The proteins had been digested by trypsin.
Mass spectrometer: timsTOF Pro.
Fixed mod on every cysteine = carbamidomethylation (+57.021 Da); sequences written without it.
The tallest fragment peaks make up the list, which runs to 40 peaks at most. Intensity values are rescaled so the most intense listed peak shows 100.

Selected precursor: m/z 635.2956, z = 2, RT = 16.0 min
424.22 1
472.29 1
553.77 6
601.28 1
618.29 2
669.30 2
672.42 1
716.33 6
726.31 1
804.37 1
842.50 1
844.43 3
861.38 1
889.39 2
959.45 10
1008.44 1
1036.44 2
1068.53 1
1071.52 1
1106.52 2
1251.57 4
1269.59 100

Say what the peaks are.
  1269.59 prec
  959.45 y8
  716.33 y6
  553.77 y9^2
  844.43 y7
  1036.44 b8
  889.39 b7
  669.30 b5
  1106.52 y9
  726.31 b6
  861.38 a7

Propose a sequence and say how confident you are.
YFDKDGYFSK (confidence 0.99)

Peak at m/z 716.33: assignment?
The ion y6 gives the peak at m/z 716.33; it corresponds to the last 6 residues (DGYFSK), charge 1+.

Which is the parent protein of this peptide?
Signal peptidase complex subunit 2 (L914_00816, W2P7B3), residues 167 to 176 (other genes whose proteins hold it: 2).